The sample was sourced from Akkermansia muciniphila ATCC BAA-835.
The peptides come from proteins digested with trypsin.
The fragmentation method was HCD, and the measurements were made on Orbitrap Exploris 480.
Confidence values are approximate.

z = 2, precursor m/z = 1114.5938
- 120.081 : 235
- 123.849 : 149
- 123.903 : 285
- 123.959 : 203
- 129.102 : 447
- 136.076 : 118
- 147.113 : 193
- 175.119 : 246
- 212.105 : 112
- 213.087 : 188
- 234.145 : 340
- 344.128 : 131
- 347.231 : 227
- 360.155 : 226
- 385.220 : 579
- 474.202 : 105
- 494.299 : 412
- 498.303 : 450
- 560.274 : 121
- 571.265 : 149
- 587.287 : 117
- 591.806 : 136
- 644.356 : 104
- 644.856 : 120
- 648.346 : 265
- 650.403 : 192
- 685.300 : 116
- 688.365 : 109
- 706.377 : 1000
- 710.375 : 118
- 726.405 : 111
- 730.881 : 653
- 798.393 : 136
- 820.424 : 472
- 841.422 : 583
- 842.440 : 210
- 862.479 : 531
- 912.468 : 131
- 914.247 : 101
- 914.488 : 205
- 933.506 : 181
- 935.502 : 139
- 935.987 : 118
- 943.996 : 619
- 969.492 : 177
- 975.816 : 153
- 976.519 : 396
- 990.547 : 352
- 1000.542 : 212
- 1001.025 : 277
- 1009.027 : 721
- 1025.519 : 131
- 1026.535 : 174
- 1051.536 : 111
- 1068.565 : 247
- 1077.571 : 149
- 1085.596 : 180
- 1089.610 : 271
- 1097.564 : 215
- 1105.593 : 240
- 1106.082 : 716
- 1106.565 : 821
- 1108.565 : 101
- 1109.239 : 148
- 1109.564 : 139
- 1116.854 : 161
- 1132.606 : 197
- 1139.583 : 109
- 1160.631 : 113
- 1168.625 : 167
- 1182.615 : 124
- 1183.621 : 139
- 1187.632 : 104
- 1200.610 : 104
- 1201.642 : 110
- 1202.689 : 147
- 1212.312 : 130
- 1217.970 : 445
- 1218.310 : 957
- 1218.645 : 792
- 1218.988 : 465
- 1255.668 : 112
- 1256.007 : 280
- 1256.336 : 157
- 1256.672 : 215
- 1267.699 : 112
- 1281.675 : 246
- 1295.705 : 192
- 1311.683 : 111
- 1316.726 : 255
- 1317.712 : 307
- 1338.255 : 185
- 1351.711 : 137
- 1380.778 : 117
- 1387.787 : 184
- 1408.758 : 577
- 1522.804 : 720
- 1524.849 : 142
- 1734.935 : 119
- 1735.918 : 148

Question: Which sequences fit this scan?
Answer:
* RLDIPMDQVNLLNPDFLSK, probability 0.99

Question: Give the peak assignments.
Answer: 120.081 [immonium F]; 129.102 [y1-18]; 147.113 [y1]; 234.145 [y2]; 344.128 [int PMD]; 347.231 [y3]; 360.155 [int PDF]; 385.220 [b3]; 474.202 [int MDQV]; 494.299 [y4]; 498.303 [b4]; 560.274 [int PDFLS]; 591.806 [b10^2+]; 648.346 [b11^2+]; 685.300 [int PMDQVN]; 688.365 [y6-18]; 706.377 [y6]; 726.405 [b6]; 820.424 [y7]; 841.422 [b7]; 933.506 [y8]; 969.492 [b8]; 1051.536 [b9-17]; 1068.565 [b9]; 1105.593 [parent-18^2+]; 1106.082 [parent-17^2+]; 1160.631 [y10]; 1182.615 [b10]; 1183.621 [b10 isotope]; 1380.778 [a12]; 1408.758 [b12]; 1522.804 [b13]

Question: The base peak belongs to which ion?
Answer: Ion: y6. m/z: 706.377. Corresponds to the last 6 residues (PDFLSK), charge 1+.